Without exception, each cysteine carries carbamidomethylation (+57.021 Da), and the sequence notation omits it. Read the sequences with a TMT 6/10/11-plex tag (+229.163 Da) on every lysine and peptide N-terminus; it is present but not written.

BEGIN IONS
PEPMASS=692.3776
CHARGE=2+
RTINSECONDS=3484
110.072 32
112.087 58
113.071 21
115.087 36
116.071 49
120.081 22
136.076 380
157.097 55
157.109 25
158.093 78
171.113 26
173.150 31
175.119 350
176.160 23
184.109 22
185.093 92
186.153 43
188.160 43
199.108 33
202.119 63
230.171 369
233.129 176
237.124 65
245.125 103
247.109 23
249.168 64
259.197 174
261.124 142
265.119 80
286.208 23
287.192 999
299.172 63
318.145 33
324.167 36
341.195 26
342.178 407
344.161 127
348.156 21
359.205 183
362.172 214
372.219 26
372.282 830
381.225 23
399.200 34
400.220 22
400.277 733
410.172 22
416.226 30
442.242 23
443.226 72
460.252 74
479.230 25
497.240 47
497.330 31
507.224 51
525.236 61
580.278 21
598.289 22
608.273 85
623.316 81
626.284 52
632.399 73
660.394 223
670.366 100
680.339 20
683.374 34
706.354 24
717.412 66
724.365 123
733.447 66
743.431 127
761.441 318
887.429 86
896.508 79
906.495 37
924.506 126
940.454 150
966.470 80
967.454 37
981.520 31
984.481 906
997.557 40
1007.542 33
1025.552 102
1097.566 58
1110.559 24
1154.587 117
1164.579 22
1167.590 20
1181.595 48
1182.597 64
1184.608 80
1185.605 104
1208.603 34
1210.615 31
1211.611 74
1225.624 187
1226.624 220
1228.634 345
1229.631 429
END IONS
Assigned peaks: 175.119 = y1 | 359.205 = y3 | 460.252 = y4 | 623.316 = y5 | 724.365 = y6 | 887.429 = y7 | 984.481 = y8 | 1097.566 = y9 | 287.192 = b1 | 400.277 = b2 | 497.330 = b3 | 660.394 = b4 | 761.441 = b5 | 924.506 = b6 | 1025.552 = b7 | 157.109 = y1-H2O | 158.093 = y1-NH3 | 245.125 = y2-NH3 | 341.195 = y3-H2O | 342.178 = y3-NH3 | 442.242 = y4-H2O | 443.226 = y4-NH3 | 706.354 = y6-H2O | 966.470 = y8-H2O | 967.454 = y8-NH3 | 743.431 = b5-H2O | 906.495 = b6-H2O | 1007.542 = b7-H2O | 259.197 = a1 | 372.282 = a2 | 632.399 = a4 | 733.447 = a5 | 896.508 = a6 | 997.557 = a7 | 683.374 = precursor-H2O 2+ | 157.097 = internal PS-CO | 171.113 = internal TP-CO | 185.093 = internal PS | 199.108 = internal TP | 233.129 = internal PY-CO | 237.124 = internal YT-CO | 247.109 = internal YT-H2O | 261.124 = internal PY | 265.119 = internal YT | 344.161 = internal PYT-H2O | 362.172 = internal PYT | 525.236 = internal PYTY | 626.284 = internal PYTYT | 112.087 = R-NH3 immonium | 136.076 = Y immonium | 230.171 = whole tag
Leading candidate: GIPYTYTPSR
How sure: firm
Elemental formula: C61[13C]4H99N14[15N]O18
Calculated monoisotopic mass: 1382.7397 Da
Precursor mass error: +0.7 ppm
Share of listed intensity explained: 73%
Protein: H/ACA ribonucleoprotein complex subunit 2 (NHP2, Q9V3U2)
Position in protein: 109-118
Protein's organism: Drosophila melanogaster
Residues the ladder does not order: P8-S9

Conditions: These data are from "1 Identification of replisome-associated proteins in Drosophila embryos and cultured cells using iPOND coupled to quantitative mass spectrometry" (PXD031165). The sample originates from Drosophila melanogaster. Sample details: extract: iPOND streptavidin pull-down of EdU-labelled nascent chromatin; multiplexed conditions: EdU pulse and thymidine chase replicates. Proteins were proteolysed with trypsin. Tandem mass spectra were obtained by HCD.